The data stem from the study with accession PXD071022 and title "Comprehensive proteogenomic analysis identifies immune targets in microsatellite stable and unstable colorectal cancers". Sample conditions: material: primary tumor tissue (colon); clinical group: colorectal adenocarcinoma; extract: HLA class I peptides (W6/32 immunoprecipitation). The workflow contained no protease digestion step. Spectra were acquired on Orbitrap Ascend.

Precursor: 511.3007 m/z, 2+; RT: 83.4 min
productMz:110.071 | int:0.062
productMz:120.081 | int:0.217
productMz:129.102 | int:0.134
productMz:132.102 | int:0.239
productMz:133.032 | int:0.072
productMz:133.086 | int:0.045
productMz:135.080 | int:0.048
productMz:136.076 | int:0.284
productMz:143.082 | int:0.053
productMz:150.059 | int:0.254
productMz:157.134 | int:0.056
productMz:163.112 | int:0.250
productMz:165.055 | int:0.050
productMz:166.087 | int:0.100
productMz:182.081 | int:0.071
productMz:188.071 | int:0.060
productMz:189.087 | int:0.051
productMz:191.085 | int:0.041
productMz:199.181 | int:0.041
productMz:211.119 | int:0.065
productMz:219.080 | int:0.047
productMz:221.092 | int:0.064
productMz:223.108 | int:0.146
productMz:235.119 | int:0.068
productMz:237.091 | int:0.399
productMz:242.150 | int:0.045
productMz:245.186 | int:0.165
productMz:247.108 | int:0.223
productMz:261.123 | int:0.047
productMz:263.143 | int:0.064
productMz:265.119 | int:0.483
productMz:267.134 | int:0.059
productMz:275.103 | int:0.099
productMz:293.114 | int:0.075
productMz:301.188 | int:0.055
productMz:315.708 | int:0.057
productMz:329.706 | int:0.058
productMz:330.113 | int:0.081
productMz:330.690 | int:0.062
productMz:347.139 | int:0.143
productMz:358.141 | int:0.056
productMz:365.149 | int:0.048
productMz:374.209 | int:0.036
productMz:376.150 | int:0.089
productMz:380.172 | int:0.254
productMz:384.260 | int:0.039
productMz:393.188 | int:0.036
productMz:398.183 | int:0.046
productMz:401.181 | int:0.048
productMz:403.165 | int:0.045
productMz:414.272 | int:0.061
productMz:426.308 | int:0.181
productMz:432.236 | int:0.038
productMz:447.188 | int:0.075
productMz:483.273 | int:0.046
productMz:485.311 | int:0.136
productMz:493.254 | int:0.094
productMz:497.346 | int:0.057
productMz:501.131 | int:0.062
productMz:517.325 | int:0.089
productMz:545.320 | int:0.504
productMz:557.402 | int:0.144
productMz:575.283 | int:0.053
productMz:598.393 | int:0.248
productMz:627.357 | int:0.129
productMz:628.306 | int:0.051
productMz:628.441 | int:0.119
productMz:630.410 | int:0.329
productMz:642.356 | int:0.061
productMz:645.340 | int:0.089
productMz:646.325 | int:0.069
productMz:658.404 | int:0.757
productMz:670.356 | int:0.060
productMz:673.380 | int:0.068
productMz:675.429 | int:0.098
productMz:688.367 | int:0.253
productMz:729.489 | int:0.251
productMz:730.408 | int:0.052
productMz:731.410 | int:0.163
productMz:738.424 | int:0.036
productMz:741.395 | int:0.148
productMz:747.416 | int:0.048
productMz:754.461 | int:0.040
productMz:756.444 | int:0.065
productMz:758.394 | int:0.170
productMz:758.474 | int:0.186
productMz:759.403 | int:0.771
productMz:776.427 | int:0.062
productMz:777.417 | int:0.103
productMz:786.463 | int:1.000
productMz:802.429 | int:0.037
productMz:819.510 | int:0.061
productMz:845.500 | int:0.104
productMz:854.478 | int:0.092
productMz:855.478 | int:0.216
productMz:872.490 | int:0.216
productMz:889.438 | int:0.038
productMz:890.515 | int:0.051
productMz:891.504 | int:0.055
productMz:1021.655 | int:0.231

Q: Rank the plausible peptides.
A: EYTAKIALL
Estimated confidence: 99%

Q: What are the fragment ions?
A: y1 132.10, Y immonium 136.08, y2 245.19, a2 265.12, b2-H2O 275.10, b2 293.11, int TAK 301.19, b3-H2O 376.15, int AKIA 384.26, int TAKI 414.27, int KIAL 426.31, b4-H2O 447.19, y5 557.40, b5-H2O 575.28, y6 628.44, b6-H2O 688.37, y7 729.49, b7-H2O 759.40, b7 777.42, b8-H2O 872.49

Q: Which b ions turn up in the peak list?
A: b2 and b7.